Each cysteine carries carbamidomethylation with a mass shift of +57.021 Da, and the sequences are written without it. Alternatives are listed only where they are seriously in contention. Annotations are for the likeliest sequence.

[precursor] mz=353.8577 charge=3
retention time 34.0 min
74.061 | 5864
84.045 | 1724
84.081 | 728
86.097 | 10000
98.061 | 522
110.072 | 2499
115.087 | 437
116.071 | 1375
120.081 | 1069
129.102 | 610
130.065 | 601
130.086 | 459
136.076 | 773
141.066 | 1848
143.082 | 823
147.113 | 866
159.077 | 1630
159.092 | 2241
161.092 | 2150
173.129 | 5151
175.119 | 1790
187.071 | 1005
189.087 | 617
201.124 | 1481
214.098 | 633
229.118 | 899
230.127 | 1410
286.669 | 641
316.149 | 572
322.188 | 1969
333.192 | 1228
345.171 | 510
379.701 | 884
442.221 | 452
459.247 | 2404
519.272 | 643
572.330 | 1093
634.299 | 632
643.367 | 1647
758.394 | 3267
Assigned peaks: [(175.119, "y1"), (322.188, "y2"), (459.247, "y3"), (230.127, "y3^2"), (572.330, "y4"), (286.669, "y4^2"), (643.367, "y5"), (758.394, "y6"), (379.701, "y6^2"), (189.087, "b2"), (442.221, "y3-NH3"), (74.061, "a1"), (161.092, "a2"), (159.077, "int(DA-CO)"), (173.129, "int(SI-CO)"), (187.071, "int(DA)"), (201.124, "int(SI)"), (229.118, "int(ID)"), (316.149, "int(SID)"), (86.097, "imm(L/I)"), (110.072, "imm(H)"), (120.081, "imm(F)")]
Match: TSIDALHFR
Estimated confidence: 0.99
Could also be: n/a
Modifications: none | Monoisotopic mass: 1058.5509 Da | Matched intensity: 74% | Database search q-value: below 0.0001

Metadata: The proteins had been digested by trypsin. Dissociation method: HCD.